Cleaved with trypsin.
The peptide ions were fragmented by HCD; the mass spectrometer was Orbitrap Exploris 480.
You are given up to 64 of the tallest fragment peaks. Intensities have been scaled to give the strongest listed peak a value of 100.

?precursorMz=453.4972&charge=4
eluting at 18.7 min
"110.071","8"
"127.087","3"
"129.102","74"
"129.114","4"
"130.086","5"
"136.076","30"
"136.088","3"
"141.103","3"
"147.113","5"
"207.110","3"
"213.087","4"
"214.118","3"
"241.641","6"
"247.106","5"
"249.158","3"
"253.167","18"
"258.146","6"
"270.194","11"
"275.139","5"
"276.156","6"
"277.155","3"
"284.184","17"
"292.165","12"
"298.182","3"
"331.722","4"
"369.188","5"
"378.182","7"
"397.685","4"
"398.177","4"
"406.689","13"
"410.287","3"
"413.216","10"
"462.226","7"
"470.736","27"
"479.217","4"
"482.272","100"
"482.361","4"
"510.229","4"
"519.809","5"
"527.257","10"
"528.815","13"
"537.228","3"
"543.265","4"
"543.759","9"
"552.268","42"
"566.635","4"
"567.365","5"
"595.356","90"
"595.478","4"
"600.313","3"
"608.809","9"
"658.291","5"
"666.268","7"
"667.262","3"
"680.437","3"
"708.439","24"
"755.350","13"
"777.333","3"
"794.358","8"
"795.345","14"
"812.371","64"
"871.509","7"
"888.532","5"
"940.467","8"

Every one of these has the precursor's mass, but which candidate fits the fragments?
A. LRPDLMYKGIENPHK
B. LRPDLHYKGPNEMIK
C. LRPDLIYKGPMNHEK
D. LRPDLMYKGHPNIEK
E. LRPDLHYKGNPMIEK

Option C.

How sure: high, 99%
Peaks accounted for:
147.113  y(1)
276.156  y(2)
413.216  y(3)
207.110  y(3)^2
527.257  y(4)
658.291  y(5)
755.350  y(6)
378.182  y(6)^2
812.371  y(7)
406.689  y(7)^2
940.467  y(8)
470.736  y(8)^2
552.268  y(9)^2
608.809  y(10)^2
566.635  y(14)^3
270.194  b(2)
482.272  b(4)
241.641  b(4)^2
595.356  b(5)
298.182  b(5)^2
708.439  b(6)
871.509  b(7)
528.815  b(9)^2
129.102  y(1)-H2O
130.086  y(1)-NH3
258.146  y(2)-H2O
510.229  y(4)-NH3
794.358  y(7)-H2O
795.345  y(7)-NH3
397.685  y(7)-H2O^2
398.177  y(7)-NH3^2
462.226  y(8)-NH3^2
543.265  y(9)-H2O^2
543.759  y(9)-NH3^2
253.167  b(2)-NH3
127.087  b(2)-NH3^2
519.809  b(9)-H2O^2
567.365  a(5)
213.087  internal PD
249.158  internal IY-CO
277.155  internal IY
292.165  internal YK
369.188  internal RPD
110.071  imm. H
129.114  imm. R
136.076  imm. Y